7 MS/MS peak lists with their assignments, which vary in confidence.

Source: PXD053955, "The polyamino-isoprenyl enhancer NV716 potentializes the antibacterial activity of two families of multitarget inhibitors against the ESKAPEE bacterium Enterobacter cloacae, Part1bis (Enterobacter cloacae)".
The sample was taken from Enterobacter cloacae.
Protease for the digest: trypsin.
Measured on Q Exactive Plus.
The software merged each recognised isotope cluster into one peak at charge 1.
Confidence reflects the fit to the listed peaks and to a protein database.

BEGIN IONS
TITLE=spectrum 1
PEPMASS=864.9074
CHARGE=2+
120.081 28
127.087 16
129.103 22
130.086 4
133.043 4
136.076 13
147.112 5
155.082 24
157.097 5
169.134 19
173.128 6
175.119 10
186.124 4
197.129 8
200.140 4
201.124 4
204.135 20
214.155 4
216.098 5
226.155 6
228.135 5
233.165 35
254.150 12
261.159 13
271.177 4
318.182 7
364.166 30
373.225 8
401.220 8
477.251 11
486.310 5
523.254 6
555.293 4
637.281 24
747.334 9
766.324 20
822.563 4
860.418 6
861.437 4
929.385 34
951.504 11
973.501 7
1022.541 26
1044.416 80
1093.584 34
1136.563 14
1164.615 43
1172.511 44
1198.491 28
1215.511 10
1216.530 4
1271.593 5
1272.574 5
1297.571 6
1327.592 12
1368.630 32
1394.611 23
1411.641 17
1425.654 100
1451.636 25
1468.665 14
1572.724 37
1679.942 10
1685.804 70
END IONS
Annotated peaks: 120.08 F immonium; 127.09 internal GP-28; 129.10 y1-18; 130.09 y1-17; 133.04 C(cam) immonium; 136.08 Y immonium; 147.11 y1; 155.08 internal GP; 169.13 internal PV-28; 186.12 y2-18; 197.13 internal PV; 204.14 y2; 233.17 a2; 254.15 internal GPV; 261.16 b2; 271.18 internal VK[Carbamyl]; 318.18 b3; 364.17 y3; 401.22 internal FGPV; 477.25 y4; 637.28 y5; 766.32 y6; 929.39 y7; 1044.42 y8; 1198.49 y9-17; 1215.51 y9; 1297.57 y10-17; 1394.61 y11-17; 1411.64 y11; 1451.64 y12-17; 1468.67 y12
Peptide: IFGPVK[Carbamyl]DYEC[Carbamidomethyl]LC[Carbamidomethyl]GK
Confidence: fairly confident
Modifications: carbamylation on K6, carbamidomethylation on C10 and carbamidomethylation on C12
Elemental formula: C76H117N19O23S2
Cleavages seen: 11 of 13
Protein: DNA-directed RNA polymerase subunit beta' (rpoC, A0A7H8UAG5)
Residues: 61-74
Species: Enterobacter cloacae
Precursor neutral mass: 1727.800 Da

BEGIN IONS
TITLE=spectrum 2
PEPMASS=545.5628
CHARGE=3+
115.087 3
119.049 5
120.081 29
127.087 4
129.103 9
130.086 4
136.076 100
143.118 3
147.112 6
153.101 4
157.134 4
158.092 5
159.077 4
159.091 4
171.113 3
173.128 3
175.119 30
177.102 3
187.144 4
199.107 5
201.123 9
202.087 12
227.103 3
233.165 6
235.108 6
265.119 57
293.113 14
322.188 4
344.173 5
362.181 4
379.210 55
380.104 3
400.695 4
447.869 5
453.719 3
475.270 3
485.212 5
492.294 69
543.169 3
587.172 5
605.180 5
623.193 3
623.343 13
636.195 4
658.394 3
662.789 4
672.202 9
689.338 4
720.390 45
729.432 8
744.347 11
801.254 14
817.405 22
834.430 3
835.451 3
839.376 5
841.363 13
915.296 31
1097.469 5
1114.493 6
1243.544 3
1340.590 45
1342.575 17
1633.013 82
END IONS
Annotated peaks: 120.08 F immonium; 136.08 Y immonium; 143.12 internal LG-28; 158.09 y1-17; 171.11 internal LG; 175.12 y1; 199.11 internal EP-28; 227.10 internal EP; 265.12 a2; 293.11 b2; 322.19 y2; 362.18 y3-17; 379.21 y3; 380.10 internal EPE[Cation:Al]; 475.27 y4-17; 492.29 y4; 543.17 b4; 623.19 internal PE[Cation:Al]EEN; 662.79 y11-18^2; 720.39 y6; 801.25 b6; 817.41 y7-17; 834.43 y7; 915.30 b7; 1342.58 y11
Peptide: YEPEEENPMLGFR with an aluminium ion in place of three protons (+23.958 Da) (unlocalised)
Confidence: fairly confident
Precursor neutral mass: 1633.667 Da

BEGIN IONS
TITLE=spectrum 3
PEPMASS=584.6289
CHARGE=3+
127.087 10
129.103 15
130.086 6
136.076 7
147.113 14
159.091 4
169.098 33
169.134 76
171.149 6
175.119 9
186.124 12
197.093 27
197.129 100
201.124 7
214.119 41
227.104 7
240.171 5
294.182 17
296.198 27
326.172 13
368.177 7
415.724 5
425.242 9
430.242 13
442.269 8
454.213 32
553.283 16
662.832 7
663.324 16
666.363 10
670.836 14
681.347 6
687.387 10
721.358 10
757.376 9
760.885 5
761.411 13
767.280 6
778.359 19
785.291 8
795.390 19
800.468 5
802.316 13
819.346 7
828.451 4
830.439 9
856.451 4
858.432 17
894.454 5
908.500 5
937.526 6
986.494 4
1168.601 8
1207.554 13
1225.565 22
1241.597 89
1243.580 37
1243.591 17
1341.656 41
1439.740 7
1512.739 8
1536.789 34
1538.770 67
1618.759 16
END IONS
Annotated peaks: 129.10 y1-18; 130.09 y1-17; 147.11 y1; 186.12 a2; 197.09 b2-17; 214.12 b2; 294.18 y2; 296.20 internal PVV; 454.21 y3; 553.28 y4; 681.35 y5; 721.36 y12^2; 760.89 y13-18^2; 778.36 y6-17; 795.39 y6; 830.44 a8; 858.43 b8; 894.45 y7; 1225.57 y10-18; 1243.58 y10; 1538.77 y13
Peptide: VNPVVPEVVNQVC[Carbamidomethyl]FK with an aluminium ion in place of three protons (+23.958 Da); the site is not settled
Confidence: fairly confident
Precursor neutral mass: 1750.865 Da

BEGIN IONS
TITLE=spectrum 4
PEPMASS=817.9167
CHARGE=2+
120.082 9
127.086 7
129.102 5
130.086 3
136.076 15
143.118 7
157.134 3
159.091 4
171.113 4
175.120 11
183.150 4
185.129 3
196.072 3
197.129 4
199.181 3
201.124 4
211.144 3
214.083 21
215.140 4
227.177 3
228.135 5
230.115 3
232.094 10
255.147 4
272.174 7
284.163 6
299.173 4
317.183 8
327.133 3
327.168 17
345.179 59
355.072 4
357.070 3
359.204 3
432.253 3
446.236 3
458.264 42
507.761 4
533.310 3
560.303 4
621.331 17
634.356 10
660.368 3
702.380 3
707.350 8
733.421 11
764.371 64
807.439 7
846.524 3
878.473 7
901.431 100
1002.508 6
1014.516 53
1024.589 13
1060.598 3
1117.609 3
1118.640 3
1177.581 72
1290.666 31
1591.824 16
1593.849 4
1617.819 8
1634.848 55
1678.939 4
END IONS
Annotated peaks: 120.08 F immonium; 136.08 Y immonium; 175.12 y1; 197.13 internal TL-18; 199.18 internal LL-28; 214.08 b2-18; 215.14 internal TL; 227.18 internal LL; 232.09 b2; 255.15 y2-17; 272.17 y2; 317.18 a3; 327.17 b3-18; 345.18 b3; 359.20 y3; 446.24 y4; 458.26 b4; 507.76 y9^2; 621.33 b5; 702.38 y12^2; 707.35 y6; 764.37 y7; 901.43 y8; 1014.52 y9; 1177.58 y10; 1290.67 y11
Peptide: [Carbamyl]-STLLYLHGFNSSPR
Confidence: fairly confident
Modifications: carbamylation on the N-terminus
Elemental formula: C73H111N21O22
Cleavages seen: 11 of 13
Precursor neutral mass: 1633.819 Da

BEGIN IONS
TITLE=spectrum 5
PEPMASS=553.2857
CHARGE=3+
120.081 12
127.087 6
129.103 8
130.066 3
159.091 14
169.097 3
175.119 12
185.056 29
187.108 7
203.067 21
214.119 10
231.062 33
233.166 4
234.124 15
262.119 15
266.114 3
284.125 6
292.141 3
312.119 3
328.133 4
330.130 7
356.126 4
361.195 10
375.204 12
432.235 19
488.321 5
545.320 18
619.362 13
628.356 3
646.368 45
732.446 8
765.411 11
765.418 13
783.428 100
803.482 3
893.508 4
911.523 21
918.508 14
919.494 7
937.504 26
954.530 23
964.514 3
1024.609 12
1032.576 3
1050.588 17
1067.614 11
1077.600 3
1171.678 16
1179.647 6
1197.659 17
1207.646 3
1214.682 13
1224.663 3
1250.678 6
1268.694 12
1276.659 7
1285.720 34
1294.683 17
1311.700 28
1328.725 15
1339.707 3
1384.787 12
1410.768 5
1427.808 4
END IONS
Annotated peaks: 120.08 F immonium; 159.09 W immonium; 175.12 y1; 203.07 a2; 214.12 internal VN; 231.06 b2; 234.12 internal NF-28; 262.12 internal NF; 312.12 b3-18; 330.13 b3; 361.20 y2; 375.20 internal NFL; 432.24 y3; 545.32 y4; 628.36 y5-18; 646.37 y5; 765.42 y6-18; 783.43 y6; 937.50 y7-17; 954.53 y7; 1050.59 y8-17; 1067.61 y8; 1197.66 y9-17; 1214.68 y9; 1311.70 y10-17; 1328.73 y10; 1410.77 y11-17
Peptide: DDVNFLK[Carbamyl]HTLAWR
Confidence: fairly confident
Modifications: carbamylation on K7
Elemental formula: C75H112N22O21
Cleavages seen: 11 of 12
Precursor neutral mass: 1656.835 Da

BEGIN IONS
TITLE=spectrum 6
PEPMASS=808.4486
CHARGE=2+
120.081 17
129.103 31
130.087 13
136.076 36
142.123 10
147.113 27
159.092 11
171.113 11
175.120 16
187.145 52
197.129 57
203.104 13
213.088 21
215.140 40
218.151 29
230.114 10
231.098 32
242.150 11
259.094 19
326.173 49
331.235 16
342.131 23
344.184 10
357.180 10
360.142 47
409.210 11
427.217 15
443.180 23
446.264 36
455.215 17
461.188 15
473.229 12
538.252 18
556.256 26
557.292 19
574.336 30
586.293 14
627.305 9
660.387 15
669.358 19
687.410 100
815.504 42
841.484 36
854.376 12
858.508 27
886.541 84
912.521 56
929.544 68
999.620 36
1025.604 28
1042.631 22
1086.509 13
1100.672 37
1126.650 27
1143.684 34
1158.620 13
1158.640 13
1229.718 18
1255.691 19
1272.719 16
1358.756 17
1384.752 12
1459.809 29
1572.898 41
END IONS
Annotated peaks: 129.10 y1-18; 130.09 y1-17; 147.11 y1; 187.15 a2; 197.13 b2-18; 203.10 internal TE-28; 213.09 internal TE-18; 215.14 b2; 218.15 y2; 231.10 internal TE; 242.15 internal LQ; 259.09 internal EE; 326.17 b3-18; 331.24 y3; 342.13 internal TEE-18; 344.18 b3; 357.18 internal LQD; 360.14 internal TEE; 446.26 y4; 455.22 b4-18; 461.19 internal TEET; 473.23 b4; 557.29 y5-17; 687.41 y6; 841.48 y7-17; 858.51 y7; 912.52 y8-17; 929.54 y8; 1025.60 y9-17; 1042.63 y9; 1126.65 y10-17; 1143.68 y10; 1255.69 y11-17; 1272.72 y11; 1384.75 y12-17
Peptide: ITEETLAK[Carbamyl]LQDLAK
Confidence: fairly confident
Modifications: carbamylation on K8
Elemental formula: C70H122N18O25
Cleavages seen: 11 of 13
Protein: Glucose-6-phosphate isomerase (pgi, A0A0M9IGD9)
Residues: 58-71
Species: Enterobacter cloacae
Precursor neutral mass: 1614.883 Da

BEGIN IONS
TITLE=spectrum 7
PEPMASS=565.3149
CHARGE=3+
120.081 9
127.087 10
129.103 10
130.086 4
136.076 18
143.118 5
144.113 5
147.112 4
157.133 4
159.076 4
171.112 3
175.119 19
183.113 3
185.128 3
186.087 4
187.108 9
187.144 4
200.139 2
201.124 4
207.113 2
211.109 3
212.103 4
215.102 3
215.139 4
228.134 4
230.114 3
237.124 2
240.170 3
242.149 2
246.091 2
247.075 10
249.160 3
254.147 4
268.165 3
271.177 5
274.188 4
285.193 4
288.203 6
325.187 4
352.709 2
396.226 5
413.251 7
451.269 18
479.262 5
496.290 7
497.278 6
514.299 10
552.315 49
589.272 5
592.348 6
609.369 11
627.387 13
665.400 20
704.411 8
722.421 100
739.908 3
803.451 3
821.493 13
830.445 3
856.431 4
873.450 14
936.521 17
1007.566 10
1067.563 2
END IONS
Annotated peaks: 136.08 Y immonium; 143.12 internal GL-28; 144.11 a1; 171.11 internal GL; 175.12 y1; 187.11 internal DV-28; 187.14 internal TL-28; 212.10 internal QT-18; 215.10 internal DV; 215.14 internal TL; 230.11 internal QT; 242.15 internal LQ; 247.08 internal MD; 268.17 b2-17; 271.18 y2-17; 285.19 b2; 288.20 y2; 352.71 y6-18^2; 396.23 b3-17; 413.25 b3; 451.27 y3; 496.29 b4-18; 497.28 b4-17; 514.30 b4; 552.32 y4; 609.37 b5-18; 627.39 b5; 665.40 y5; 704.41 y6-18; 722.42 y6; 821.49 y7; 856.43 b7-17; 873.45 b7; 936.52 y8; 1067.56 y9
Peptide: [Carbamyl]-KLQTLMDVGLTYIR
Confidence: leaning
Could also be: K[Carbamyl]LQTLMDVGLTYIR (doubtful)
The doubt is over which residue is modified.
Precursor neutral mass: 1692.923 Da